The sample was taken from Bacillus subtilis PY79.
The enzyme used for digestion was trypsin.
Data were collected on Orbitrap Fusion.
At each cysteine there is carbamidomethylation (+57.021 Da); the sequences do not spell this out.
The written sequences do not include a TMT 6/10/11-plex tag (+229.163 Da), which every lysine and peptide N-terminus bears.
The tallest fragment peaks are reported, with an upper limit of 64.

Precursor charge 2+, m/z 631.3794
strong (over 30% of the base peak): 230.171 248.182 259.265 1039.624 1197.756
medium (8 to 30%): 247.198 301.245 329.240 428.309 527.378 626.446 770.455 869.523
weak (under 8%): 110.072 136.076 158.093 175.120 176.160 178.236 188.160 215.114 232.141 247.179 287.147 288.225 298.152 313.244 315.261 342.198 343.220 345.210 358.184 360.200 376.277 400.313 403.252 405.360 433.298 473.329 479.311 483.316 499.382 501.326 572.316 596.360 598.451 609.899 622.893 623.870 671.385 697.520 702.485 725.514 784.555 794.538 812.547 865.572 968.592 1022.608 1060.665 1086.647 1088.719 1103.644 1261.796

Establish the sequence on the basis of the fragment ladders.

From precursor m/z 631.3794 and charge 2+, the neutral mass comes to 1260.744 Da.

b ladder from the N-terminus, baseline proton = 1.007:
b1 329.240: +328.233 = V with the terminal +229.16
b2 428.309: +99.069 = V
b3 527.378: +99.069 = V
b4 626.446: +99.068 = V
b5 725.514: +99.068 = V
b6 812.547: +87.033 = S
Beyond the last b ion, up to the whole peptide (MH+, less water): 431.19 = an unresolved gap

Together the steps give VVVVVS(431.19 Da), with each open stretch written as its mass.

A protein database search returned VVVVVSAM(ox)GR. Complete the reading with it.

- AM(ox)GR: calculated 431.195, observed 431.19
The peptide's calculated mass is 1260.743 Da.

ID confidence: 0.99
Identified fragments: 158.093 y1-NH3, 175.120 y1, 215.114 y2-NH3, 230.171 tag ion, 232.141 y2, 301.245 a1, 329.240 b1, 400.313 a2, 428.309 b2, 499.382 a3, 527.378 b3, 572.316 y6-CH4SO, 598.451 a4, 626.446 b4, 671.385 y7-CH4SO, 697.520 a5, 725.514 b5, 770.455 y8-CH4SO, 784.555 a6, 794.538 b6-H2O, 812.547 b6, 865.572 b7-H2O, 869.523 y9-CH4SO